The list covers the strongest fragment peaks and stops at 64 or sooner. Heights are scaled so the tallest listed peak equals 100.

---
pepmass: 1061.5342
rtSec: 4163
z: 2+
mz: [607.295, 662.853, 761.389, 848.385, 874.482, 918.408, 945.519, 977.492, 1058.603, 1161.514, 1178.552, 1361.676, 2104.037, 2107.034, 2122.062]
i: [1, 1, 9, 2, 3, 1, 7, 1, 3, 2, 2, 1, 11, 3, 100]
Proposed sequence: GIGYNTNQSEIAIGSGGWLGK [45%]; GIGYNTNQSEIAIGSGGWIGK [45%]
These differ only by I and L, which have the same mass.
Observed mass: 2121.054 Da
Assigned peaks under the best match: 2122.062 -> parent; 945.519 -> y10; 1058.603 -> y11; 874.482 -> y9; 848.385 -> b8; 1361.676 -> b13

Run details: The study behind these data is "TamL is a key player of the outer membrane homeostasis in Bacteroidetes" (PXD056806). Derived from Flavobacterium johnsoniae. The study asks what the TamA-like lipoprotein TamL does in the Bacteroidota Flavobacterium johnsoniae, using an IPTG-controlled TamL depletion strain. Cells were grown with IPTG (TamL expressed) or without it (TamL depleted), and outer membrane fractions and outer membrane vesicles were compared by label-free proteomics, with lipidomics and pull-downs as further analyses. Protease for the digest: trypsin. The peptides were measured on timsTOF Pro.